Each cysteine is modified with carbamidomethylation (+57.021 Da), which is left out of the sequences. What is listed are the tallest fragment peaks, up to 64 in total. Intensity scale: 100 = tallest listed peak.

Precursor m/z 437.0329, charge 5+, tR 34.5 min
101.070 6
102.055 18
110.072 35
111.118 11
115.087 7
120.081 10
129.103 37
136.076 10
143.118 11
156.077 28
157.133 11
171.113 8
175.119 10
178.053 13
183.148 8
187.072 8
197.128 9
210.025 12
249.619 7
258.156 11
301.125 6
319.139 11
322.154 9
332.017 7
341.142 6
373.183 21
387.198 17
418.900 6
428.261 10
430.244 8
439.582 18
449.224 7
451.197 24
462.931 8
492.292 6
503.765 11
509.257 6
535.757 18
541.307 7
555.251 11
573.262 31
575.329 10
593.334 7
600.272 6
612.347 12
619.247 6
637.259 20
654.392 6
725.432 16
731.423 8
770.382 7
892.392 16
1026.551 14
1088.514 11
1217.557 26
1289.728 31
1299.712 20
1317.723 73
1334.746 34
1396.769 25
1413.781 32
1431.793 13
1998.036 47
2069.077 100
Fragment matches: {"175.12": "y(1)+ +R", "322.15": "y(2)+ +M[Oxidation]", "451.20": "y(3)+ +E", "637.26": "y(5)+ +GE", "319.14": "y(5)++", "503.77": "b(8)++", "1334.75": "b(11)+ +KLS", "1431.79": "b(12)+ +P", "258.16": "y(2)-CH4SO+", "387.20": "y(3)-CH4SO+", "573.26": "y(5)-CH4SO+", "619.25": "y(5)-H2O+", "120.08": "b(2)-H2O++", "731.42": "b(6)-H2O+", "430.24": "b(7)-H2O++", "1317.72": "b(11)-NH3+", "1413.78": "b(12)-H2O+", "101.07": "a(1)+", "102.06": "imm E", "110.07": "imm H"}
Possible peptides: {"QKLHELQEKLSPLGEEM[Oxidation]R": "strong, 90%"}
Mods: oxidation on M17
Intensity explained: 37%
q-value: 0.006
Protein match: Apolipoprotein A-I (APOA1, P02647)
Position in protein: 156-173
Observed mass: 2180.128 Da
Stretches of unproven order: Q1-E8, K9-S11, G14-E15

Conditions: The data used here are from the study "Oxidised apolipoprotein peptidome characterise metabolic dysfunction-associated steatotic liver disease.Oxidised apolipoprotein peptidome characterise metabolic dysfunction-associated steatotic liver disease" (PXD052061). The sample under study is from Homo sapiens. The samples were not digested with a protease. MS used: Q Exactive.